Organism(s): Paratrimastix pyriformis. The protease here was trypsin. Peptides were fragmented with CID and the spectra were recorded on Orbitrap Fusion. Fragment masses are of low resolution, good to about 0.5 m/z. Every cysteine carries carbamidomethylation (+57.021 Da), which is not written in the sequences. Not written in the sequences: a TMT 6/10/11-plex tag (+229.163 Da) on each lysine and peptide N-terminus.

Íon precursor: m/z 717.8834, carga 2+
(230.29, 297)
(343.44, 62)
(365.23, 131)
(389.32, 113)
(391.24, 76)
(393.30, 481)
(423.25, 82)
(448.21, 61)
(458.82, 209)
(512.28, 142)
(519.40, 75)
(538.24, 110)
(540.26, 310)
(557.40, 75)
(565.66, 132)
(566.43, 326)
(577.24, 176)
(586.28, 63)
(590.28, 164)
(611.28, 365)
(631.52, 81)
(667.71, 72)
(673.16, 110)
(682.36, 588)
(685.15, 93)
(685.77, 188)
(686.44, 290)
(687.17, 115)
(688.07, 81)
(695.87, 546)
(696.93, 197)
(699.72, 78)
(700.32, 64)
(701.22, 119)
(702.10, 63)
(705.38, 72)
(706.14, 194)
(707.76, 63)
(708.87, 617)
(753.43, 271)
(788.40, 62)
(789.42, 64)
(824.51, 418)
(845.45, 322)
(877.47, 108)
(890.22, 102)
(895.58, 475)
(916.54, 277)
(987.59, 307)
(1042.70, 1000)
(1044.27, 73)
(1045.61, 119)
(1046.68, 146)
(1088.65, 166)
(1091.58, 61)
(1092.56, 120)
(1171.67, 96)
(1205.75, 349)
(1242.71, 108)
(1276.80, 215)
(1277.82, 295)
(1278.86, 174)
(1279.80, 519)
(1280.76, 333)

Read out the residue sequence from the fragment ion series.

Precursor neutral mass is 1433.752 Da (m/z 717.8834, charge state 2+).

In the y series, reading runs from the C-terminus and begins at water plus a proton (19.018):
y? 448.21: +429.19 = a gap, left open
y? 519.40: +71.19 = A
y? 590.28: +70.88 = A
y? 753.43: +163.15 = Y
y? 824.51: +71.08 = A
y? 895.58: +71.07 = A
y? 1042.70: +147.12 = F
From the final y ion to the whole peptide (MH+): 392.06 = Y with the terminal +229.16

b ions read from the N-terminal end; the starting point is a proton (1.007):
b1 393.30: +392.29 = Y with the terminal +229.16
b2 540.26: +146.96 = F
b3 611.28: +71.02 = A
b4 682.36: +71.08 = A
b5 845.45: +163.09 = Y
b6 916.54: +71.09 = A
b7 987.59: +71.05 = A
b8 1088.65: +101.06 = T
Subtract the last b ion from the whole peptide (MH+, less water): 328.10 = a gap, left open

The steps fix YFAAYAAT(328.10 Da), where a mass stands for residues that they leave open.

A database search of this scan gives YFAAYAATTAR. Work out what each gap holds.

- TAR: calculated 328.186, observed 328.10
Total: 1433.751 Da calculated, 1433.752 Da from the precursor.

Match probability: 0.99
Labelled peaks:
mz,ion
365.23,a1
393.30,b1
448.21,y4
512.28,a2
519.40,y5
540.26,b2
590.28,y6
611.28,b3
682.36,b4
708.87,parent-H2O^2+
753.43,y7
824.51,y8
845.45,b5
877.47,y9-H2O
895.58,y9
916.54,b6
987.59,b7
1042.70,y10
1088.65,b8
1171.67,b9-H2O
1242.71,b10-H2O